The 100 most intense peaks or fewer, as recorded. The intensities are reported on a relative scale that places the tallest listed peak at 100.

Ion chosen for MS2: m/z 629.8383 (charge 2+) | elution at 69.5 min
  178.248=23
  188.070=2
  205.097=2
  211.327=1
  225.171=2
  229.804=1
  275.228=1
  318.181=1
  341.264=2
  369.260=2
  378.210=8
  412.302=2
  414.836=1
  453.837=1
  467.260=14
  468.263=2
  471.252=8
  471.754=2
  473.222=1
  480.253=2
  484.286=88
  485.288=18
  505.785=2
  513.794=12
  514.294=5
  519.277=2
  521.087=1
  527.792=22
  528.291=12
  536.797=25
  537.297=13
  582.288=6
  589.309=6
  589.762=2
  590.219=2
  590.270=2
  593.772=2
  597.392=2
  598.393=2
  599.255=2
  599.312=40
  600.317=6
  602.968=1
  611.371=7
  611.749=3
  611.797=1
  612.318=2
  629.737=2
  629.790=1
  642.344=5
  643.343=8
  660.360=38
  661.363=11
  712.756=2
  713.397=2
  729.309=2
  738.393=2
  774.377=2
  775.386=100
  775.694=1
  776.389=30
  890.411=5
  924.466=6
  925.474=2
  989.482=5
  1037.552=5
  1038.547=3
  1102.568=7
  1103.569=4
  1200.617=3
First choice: RLVDDRWLW - 99%
Chemical formula: C59H87N17O14; Calculated mass: 1257.6618 Da; Intensity explained: 74%; Protein match: F-box/LRR-repeat protein 12 (FBXL12, Q9NXK8)
Peak identities: 205.097 -> y1+ | 318.181 -> y2+ | 341.264 -> a3+ | 369.260 -> b3+ | 378.210 -> b6++ | 467.260 -> b4-NH3+ | 468.263 -> b4-NH3+ isotope | 471.252 -> b7++ | 471.754 -> b7++ isotope | 484.286 -> b4+ | 485.288 -> b4+ isotope | 519.277 -> b8-NH3++ | 527.792 -> b8++ | 528.291 -> b8++ isotope | 582.288 -> b5-NH3+ | 599.312 -> b5+ | 600.317 -> b5+ isotope | 660.360 -> y4+ | 661.363 -> y4+ isotope | 738.393 -> b6-NH3+ | 775.386 -> y5+ | 776.389 -> y5+ isotope | 890.411 -> y6+ | 924.466 -> b7-NH3+ | 925.474 -> b7-NH3+ isotope | 989.482 -> y7+ | 1037.552 -> b8-NH3+ | 1038.547 -> b8-NH3+ isotope | 1102.568 -> y8+ | 1103.569 -> y8+ isotope

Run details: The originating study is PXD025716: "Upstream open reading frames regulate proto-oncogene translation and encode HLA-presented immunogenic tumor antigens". Organism of origin: Homo sapiens. No protease was added before measurement. For these spectra the fragmentation method was CID.